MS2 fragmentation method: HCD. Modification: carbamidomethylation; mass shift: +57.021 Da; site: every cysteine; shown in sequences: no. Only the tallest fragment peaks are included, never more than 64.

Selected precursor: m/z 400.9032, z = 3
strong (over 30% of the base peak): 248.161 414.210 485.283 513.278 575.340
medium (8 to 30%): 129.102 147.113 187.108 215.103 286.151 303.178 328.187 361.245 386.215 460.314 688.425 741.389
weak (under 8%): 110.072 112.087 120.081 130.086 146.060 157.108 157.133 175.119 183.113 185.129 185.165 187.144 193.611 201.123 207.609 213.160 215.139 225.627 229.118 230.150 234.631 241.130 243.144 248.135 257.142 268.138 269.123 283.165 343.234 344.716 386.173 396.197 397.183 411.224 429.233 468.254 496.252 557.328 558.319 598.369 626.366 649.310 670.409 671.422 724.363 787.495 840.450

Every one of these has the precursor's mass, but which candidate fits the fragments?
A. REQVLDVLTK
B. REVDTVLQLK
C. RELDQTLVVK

Option A: REQVLDVLTK.

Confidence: 0.99
Annotated peaks: 112.087 (imm. R-NH3); 129.102 (y1-H2O); 130.086 (y1-NH3); 147.113 (y1); 185.165 (VL-CO internal); 187.108 (DV-CO internal); 187.144 (LT-CO internal); 201.123 (LD-CO internal); 207.609 (b3^2+); 213.160 (VL internal); 215.103 (DV internal); 215.139 (LT internal); 229.118 (LD internal); 230.150 (y2-H2O); 248.135 (b4-H2O^2+); 248.161 (y2); 257.142 (b4^2+); 268.138 (b2-H2O); 269.123 (b2-NH3); 286.151 (b2); 328.187 (VLD internal); 343.234 (y3-H2O); 344.716 (y6^2+); 361.245 (y3); 386.215 (a3); 396.197 (b3-H2O); 397.183 (b3-NH3); 414.210 (b3); 429.233 (DVLT internal); 460.314 (y4); 485.283 (a4); 496.252 (b4-NH3); 513.278 (b4); 557.328 (y5-H2O); 558.319 (y5-NH3); 575.340 (y5); 598.369 (a5); 626.366 (b5); 670.409 (y6-H2O); 688.425 (y6); 724.363 (b6-NH3); 741.389 (b6); 787.495 (y7); 840.450 (b7)